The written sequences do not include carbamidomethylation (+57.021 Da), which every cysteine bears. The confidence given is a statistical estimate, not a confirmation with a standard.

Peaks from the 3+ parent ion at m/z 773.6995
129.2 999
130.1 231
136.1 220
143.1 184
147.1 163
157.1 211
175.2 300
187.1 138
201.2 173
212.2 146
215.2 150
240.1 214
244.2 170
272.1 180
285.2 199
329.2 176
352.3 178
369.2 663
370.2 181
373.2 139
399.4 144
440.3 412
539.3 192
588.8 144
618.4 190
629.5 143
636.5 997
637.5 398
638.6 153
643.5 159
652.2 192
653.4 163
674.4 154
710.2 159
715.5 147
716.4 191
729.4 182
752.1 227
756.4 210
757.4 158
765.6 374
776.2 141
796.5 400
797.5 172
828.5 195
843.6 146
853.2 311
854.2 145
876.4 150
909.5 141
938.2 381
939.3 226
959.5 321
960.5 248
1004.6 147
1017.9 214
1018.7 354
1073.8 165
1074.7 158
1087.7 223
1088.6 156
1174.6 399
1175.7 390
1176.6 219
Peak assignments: 129.2 is a2, 136.1 is immonium Y, 157.1 is b2 or y1-H2O, 175.2 is y1, 272.1 is y2, 285.2 is b3, 352.3 is y3-NH3, 369.2 is y3, 370.2 is y3 iso1, 440.3 is y4, 539.3 is y5, 636.5 is y6, 637.5 is y6 iso1, 652.2 is y11++, 674.4 is a7, 716.4 is y12++, 752.1 is y13++, 796.5 is y7, 797.5 is y7 iso1, 853.2 is y15++, 909.5 is y16++, 938.2 is y17++, 959.5 is y8, 960.5 is y8 iso1, 1017.9 is y18++, 1087.7 is y9, 1088.6 is y9 iso1, 1174.6 is y10
Leading candidate: GVQCGLSDAEKSQYCPVAPPR
Estimated confidence: confident
Other candidates: none close
Calculated monoisotopic mass: 2318.0784 Da
Precursor mass error: -0.7 ppm
Bond coverage: 17 of 20
Taxon: Exaiptasia diaphana
Stretches of unproven order: G1-Q3, S7-D8

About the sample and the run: The sample comes from Exaiptasia diaphana. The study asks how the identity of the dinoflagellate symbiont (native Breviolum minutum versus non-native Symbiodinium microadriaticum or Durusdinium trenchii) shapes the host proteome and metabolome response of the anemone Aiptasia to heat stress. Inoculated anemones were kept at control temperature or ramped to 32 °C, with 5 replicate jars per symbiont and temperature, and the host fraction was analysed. Sample details: material: host tissue fraction (symbionts removed). Digestion protease: trypsin. The peptide ions were fragmented by HCD; the mass spectrometer was Orbitrap Fusion Lumos. Low-resolution MS/MS; allow 0.5 m/z on fragment masses.